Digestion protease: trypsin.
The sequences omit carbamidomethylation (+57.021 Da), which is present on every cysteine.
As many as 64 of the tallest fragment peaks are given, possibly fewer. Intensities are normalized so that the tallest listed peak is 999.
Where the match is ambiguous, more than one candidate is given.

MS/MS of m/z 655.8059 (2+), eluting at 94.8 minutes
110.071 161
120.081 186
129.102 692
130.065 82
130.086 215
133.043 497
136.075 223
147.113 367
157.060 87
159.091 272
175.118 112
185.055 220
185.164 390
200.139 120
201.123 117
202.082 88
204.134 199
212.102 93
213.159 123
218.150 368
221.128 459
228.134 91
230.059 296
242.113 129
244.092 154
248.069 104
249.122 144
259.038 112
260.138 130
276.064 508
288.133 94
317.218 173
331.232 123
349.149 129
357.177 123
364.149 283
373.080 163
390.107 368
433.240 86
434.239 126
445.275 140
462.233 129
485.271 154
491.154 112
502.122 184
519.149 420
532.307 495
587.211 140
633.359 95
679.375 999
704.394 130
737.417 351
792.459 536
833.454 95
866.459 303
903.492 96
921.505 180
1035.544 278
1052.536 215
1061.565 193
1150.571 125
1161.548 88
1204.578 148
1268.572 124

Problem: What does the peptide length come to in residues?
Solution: Residues: 11.

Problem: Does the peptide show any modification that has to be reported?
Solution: No reportable modification.

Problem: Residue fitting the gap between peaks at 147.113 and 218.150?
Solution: The separation is 71.037, consistent with alanine (A) at residue mass 71.037.

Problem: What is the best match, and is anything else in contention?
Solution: CDNEIFSNIAK (prob. 99%)

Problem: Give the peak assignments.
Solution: 679.375 (y6) | 129.102 (y1-H2O) | 792.459 (y7) | 276.064 (b2) | 133.043 (a1) | 532.307 (y5) | 519.149 (b4) | 218.150 (y2) | 390.107 (b3) | 147.113 (y1) | 1035.544 (y9) | 130.086 (y1-NH3) | 120.081 (imm. F) | 502.122 (b4-NH3) | 921.505 (y8) | 373.080 (b3-NH3) | 244.092 (internal NE) | 445.275 (y4) | 349.149 (internal FSN) | 462.233 (internal IFSN) | 1150.571 (y10) | 357.177 (internal NEI) | 331.232 (y3) | 200.139 (y2-H2O) | 201.123 (y2-NH3) | 491.154 (a4) | 248.069 (a2) | 903.492 (y8-H2O) | 228.134 (internal NI) | 202.082 (internal SN)

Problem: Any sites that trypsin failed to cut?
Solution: The peptide contains none.

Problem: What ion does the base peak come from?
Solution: The peak at m/z 679.375 is y6: the last 6 residues (FSNIAK), charge 1+.

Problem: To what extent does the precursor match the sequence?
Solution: Expected m/z 655.8059; deviation 0.0 ppm.